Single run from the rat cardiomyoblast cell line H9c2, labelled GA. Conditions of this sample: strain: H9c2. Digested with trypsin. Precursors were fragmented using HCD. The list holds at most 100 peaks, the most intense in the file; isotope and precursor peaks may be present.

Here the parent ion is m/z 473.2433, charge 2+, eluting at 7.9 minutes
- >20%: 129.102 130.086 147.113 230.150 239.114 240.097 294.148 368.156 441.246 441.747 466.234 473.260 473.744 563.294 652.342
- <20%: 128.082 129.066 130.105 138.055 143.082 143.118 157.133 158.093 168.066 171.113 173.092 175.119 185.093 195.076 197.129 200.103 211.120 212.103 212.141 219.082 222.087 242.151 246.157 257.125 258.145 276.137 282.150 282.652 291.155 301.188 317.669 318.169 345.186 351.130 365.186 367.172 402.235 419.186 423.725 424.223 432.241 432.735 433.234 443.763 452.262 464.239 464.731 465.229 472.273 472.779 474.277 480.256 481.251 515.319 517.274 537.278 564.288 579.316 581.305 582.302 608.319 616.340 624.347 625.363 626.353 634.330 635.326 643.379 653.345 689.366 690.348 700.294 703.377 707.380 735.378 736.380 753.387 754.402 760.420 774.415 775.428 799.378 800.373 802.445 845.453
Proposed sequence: QQALPNM(+15.99)K
ID confidence: moderate
Competing matches: none
Measured neutral mass: 944.472 Da
What each peak is:
y1 147.113
y2 294.148
y6 689.366
y6^2 345.186
b2 257.125
b4 441.246
b6 652.342
b7 799.378
y1-H2O 129.102
y1-NH3 130.086
y2-CH4SO 230.150
y2-H2O 276.137
y6-CH4SO 625.363
b2-H2O 239.114
b2-NH3 240.097
b6-H2O 634.330
b7-CH4SO 735.378
a6 624.347
precursor-H2O^2 464.239
precursor-NH3^2 464.731
y1-H2O+i 130.105
precursor-NH3^2+i 465.229
b6+i 653.345
b7-CH4SO+i 736.380
Likely also present: VAASVGNAQK [z=2] - b2 171.113, b3 242.151, y5 517.274, y6 616.340, y7 703.377, y8 774.415, y9 845.453